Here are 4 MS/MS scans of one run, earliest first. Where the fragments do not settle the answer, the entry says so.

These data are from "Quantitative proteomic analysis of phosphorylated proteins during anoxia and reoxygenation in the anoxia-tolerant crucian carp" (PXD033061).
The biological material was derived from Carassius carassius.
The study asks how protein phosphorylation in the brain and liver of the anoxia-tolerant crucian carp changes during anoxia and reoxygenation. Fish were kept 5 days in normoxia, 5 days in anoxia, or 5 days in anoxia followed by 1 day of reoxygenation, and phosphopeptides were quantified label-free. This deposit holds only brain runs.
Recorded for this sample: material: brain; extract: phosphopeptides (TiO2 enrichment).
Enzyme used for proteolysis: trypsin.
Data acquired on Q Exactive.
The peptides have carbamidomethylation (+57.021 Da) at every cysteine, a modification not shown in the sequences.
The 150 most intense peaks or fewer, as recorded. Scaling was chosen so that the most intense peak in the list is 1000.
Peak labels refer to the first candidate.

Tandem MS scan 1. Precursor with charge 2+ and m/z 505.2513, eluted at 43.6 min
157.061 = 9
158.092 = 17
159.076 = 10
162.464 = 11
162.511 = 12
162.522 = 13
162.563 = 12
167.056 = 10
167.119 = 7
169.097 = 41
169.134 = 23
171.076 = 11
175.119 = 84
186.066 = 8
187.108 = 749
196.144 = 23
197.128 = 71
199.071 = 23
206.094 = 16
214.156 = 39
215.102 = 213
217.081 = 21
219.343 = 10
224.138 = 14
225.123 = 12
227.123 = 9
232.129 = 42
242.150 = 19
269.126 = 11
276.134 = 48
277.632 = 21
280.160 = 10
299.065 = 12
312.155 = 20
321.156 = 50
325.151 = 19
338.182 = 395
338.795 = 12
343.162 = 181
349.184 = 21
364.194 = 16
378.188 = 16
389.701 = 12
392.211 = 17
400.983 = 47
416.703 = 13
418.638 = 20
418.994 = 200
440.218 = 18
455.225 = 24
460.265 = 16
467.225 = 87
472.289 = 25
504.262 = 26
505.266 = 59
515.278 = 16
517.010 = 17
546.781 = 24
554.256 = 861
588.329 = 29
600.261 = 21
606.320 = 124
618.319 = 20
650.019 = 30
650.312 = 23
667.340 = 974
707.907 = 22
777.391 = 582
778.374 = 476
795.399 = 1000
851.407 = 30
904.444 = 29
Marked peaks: none made
Call: not identified
Precursor neutral mass: 1008.488 Da

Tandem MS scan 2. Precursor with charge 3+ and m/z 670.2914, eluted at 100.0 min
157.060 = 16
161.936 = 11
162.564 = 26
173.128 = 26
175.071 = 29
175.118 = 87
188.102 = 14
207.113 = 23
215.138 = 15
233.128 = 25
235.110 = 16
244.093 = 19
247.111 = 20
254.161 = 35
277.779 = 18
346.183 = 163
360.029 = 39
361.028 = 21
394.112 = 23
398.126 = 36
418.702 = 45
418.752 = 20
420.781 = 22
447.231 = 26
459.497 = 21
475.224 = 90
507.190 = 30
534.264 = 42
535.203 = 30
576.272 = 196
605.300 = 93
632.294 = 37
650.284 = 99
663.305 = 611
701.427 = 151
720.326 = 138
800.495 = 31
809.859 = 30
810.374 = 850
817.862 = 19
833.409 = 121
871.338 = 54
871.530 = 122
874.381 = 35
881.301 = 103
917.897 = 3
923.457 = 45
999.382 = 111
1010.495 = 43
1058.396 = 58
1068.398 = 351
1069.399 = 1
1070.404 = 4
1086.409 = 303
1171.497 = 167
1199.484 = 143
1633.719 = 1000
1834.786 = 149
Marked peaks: b2-H2O = 157.060; b2 = 175.071; y1 = 175.118; b3-H2O = 244.093; y3 = 346.183; y4 = 475.224; y5 = 576.272; y6 = 663.305; y7 = 810.374; y16^2 = 874.381; y17^2 = 917.897; y8 = 923.457; b10 = 999.382; y9 = 1010.495; b11-H2O = 1068.398; b11-H2O+i = 1069.399; b11 = 1086.409; a12 = 1171.497; b12 = 1199.484; y15 = 1633.719; y17 = 1834.786
Call: SSSNPFNDGASLFSTEGNR + a sodium ion in place of a proton (+21.982 Da) (site open) (90%)
Precursor neutral mass: 2007.852 Da

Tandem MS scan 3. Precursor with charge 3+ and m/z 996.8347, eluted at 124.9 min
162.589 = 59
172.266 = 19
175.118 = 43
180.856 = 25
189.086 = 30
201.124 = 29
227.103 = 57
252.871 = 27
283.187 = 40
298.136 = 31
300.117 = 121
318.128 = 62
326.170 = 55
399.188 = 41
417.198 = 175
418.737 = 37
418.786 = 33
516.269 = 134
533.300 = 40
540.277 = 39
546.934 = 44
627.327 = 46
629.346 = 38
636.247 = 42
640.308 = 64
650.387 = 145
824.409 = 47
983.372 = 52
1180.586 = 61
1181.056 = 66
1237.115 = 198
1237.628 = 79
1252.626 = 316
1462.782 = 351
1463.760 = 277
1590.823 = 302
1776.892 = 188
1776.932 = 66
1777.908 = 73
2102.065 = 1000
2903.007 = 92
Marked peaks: y1 = 175.118; b2 = 189.086; int SL = 201.124; int EP = 227.103; b3-H2O = 300.117; b3 = 318.128; int PEV = 326.170; b4-H2O = 399.188; b4 = 417.198; b5 = 516.269; y5 = 533.300; b6 = 629.346; int PEVWGA = 640.308; y21^2 = 1180.586; y22^2 = 1237.115; y11 = 1252.626; y13 = 1462.782; y15 = 1590.823; y16 = 1776.892; y16+i = 1777.908; y19 = 2102.065
Call: TSEVVIEEPEVWGAPLPEQHLDSSLAR (90%)
Elemental formula: C132H206N34O45
Share of listed intensity explained: 73%
Protein: SH3-containing GRB2-like protein 3-interacting protein 1 isoform X1 (LOC113050569, A0A6P6KB16)
Precursor neutral mass: 2987.482 Da

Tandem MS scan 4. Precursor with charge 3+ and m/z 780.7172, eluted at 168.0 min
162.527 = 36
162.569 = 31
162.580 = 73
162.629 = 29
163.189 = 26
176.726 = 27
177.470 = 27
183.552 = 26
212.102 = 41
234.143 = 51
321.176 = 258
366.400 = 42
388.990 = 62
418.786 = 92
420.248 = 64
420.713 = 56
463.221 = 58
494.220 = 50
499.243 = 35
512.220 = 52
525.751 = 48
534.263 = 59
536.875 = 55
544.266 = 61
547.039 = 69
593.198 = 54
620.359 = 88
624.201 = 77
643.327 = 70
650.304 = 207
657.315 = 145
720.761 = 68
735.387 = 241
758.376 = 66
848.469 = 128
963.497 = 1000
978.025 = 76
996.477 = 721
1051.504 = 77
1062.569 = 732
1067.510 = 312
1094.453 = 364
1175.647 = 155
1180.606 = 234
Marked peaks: int PN = 212.102; y2 = 234.143; y3 = 321.176; y4 = 420.248; y6 = 620.359; b5-H2O = 624.201; y7 = 735.387; y8 = 848.469; y9 = 963.497; b10-H3PO4 = 996.477; y10 = 1062.569; b11-H3PO4 = 1067.510; b10 = 1094.453; y11 = 1175.647; b12-H3PO4 = 1180.606
Call: T(+79.97)PESFLGPNAALVDLDSLVSSK (90%); TPES(+79.97)FLGPNAALVDLDSLVSSK (5%)
Elemental formula: C100H163N24O38P
Share of listed intensity explained: 72%
Precursor neutral mass: 2339.130 Da